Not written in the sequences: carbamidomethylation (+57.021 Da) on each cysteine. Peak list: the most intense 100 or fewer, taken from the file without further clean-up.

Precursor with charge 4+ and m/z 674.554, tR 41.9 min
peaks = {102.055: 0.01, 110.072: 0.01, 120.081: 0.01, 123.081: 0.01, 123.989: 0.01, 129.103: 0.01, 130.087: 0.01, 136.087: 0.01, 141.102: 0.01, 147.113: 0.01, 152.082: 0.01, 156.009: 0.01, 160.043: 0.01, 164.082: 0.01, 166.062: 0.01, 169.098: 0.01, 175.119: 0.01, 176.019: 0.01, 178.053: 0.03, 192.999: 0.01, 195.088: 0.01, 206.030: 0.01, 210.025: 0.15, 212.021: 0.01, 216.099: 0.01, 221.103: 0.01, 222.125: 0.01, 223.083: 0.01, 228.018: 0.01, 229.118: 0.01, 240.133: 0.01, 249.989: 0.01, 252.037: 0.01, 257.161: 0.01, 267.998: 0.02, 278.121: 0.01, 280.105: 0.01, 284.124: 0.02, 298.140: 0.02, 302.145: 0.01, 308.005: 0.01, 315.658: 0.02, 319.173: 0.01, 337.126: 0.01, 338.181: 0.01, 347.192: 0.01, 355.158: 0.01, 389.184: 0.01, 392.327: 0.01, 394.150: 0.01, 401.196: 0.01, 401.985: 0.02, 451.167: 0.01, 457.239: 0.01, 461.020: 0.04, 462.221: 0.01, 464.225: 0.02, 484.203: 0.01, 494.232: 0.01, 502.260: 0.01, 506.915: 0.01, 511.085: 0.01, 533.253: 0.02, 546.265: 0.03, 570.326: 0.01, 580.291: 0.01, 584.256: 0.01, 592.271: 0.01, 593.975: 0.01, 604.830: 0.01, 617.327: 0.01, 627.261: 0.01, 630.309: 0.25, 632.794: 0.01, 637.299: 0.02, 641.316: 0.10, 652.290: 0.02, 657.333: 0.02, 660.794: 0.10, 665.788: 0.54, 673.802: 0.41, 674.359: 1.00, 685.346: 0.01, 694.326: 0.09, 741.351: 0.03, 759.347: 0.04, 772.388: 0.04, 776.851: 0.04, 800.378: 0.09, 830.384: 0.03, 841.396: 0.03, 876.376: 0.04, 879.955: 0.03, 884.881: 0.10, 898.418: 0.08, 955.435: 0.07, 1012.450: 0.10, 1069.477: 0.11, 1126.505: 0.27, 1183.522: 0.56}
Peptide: KQEAIDDLGDSGHADSEPAEPADAEK
Match confidence: 90%
Molecular formula: C110H171N31O48 | Intensity explained: 22% | Protein match: peptidylprolyl isomerase (CHLRE_02g092250v5, A0A2K3E1B6) | Position in protein: 23-48 | Observed mass: 2694.187 Da | Residues the ladder does not order: K1-Q2, E3-A4, L8-D15, S16-E17, A24-E25
Ions assigned: Imm-E (102.055); Imm-H (110.072); y1-H2O (129.103); y1-NH3 (130.087); y1 (147.113); b2-NH3 (240.133); b2 (257.161); PAD internal (284.124); EPA internal (298.140); y6²⁺ (315.658); y3 (347.192); PADA internal (355.158); b4 (457.239); y4 (462.221); y9²⁺ (464.225); PADAE internal (484.203); y5 (533.253); b5 (570.326); y6 (630.309); b6 (685.346); y7-H2O (741.351); y7 (759.347); a7 (772.388); b15²⁺ (776.851); b7 (800.378); y8 (830.384); b17-NH3²⁺ (876.376); b17²⁺ (884.881); y11-NH3 (1126.505)

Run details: The material is from Chlamydomonas reinhardtii. The sample: material: isolated lipid droplets; treatment: nitrogen starvation; genotype: abhd1-1 knockout. Proteins were digested with trypsin. Analysis was carried out on Q Exactive HF.